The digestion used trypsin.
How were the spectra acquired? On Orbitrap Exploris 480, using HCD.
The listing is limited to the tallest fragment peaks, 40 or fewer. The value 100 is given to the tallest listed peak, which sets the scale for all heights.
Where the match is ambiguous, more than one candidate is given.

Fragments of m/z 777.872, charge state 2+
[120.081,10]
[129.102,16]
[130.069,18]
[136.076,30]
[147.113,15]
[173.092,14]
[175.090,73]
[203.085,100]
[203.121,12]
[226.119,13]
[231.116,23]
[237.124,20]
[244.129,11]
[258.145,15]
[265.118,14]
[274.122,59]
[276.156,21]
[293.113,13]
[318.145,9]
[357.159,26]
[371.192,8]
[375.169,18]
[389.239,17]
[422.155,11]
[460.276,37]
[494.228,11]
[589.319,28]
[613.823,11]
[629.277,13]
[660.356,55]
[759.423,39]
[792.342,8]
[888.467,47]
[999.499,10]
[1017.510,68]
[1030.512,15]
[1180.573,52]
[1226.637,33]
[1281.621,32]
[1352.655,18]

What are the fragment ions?
y(1) +K (147.113), y(2) +E (276.156), y(3) +I (389.239), y(4) +A (460.276), y(5) +E (589.319), y(6) +A (660.356), y(7) +V (759.423), y(8) +E (888.467), y(9) +E (1017.510), y(10) +Y (1180.573), y(11) +T (1281.621), y(12) +A (1352.655), b(2) +MA (203.085), b(3) +A (274.122), b(4) +T (375.169), y(1)-H2O (129.102), y(2)-H2O (258.145), y(9)-H2O (999.499), b(4)-H2O (357.159), a(2) (175.090), internal AT (173.092), internal AAT-H2O (226.119), internal TY-CO (237.124), internal AAT (244.129), internal TY (265.118), internal YE (293.113), internal VAEA (371.192), internal YEE (422.155), Imm-Y (136.076)

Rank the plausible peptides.
MAATYEEVAEAIEK [99%]

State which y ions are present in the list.
y1, y2, y3, y4, y5, y6, y7, y8, y9, y10, y11 and y12.

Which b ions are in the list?
b2, b3 and b4.